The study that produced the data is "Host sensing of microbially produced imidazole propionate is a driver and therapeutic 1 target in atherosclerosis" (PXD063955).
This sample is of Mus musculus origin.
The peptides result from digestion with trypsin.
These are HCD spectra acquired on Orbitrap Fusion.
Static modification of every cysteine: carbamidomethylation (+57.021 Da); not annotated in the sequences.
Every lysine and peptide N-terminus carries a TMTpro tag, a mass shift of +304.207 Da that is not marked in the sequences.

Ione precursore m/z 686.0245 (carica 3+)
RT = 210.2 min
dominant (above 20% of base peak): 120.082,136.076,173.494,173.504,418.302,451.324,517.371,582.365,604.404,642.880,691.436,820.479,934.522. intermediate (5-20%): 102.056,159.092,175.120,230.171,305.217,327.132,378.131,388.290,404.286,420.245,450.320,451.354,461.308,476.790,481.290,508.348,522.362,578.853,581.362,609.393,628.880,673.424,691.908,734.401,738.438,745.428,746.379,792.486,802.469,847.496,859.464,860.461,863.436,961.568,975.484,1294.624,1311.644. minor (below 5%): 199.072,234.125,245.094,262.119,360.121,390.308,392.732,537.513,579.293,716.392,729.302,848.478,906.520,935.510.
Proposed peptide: LVSSENFDDYMK - very strong
Mods: only the fixed ones | Molecular formula: C79[13C]14H144N16[15N]4O29S | Calculated mass: 2055.0480 Da | Precursor error: +1.8 ppm | Share of listed intensity explained: 64% | Bonds covered: 11 of 11 | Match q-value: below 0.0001 | Protein: Fatty acid-binding protein, adipocyte (Fabp4, P04117) | Protein positions: 11-22 | Organism: Mus musculus | Precursor neutral mass: 2055.052 Da
Fragment assignments: y1 451.324; y2 582.365; y3 745.428; y4 860.461; y5 975.484; b1 418.302; b2 517.371; b3 604.404; b4 691.436; b5 820.479; b6 934.522; b9 1311.644; b4-18 673.424; b5-18 802.469; b9-17 1294.624; a1 390.308; a5 792.486; internal-NF-28 234.125; internal-NF 262.119; internal-FDD 378.131; immonium E 102.056; immonium F 120.082; immonium Y 136.076; whole tag 305.217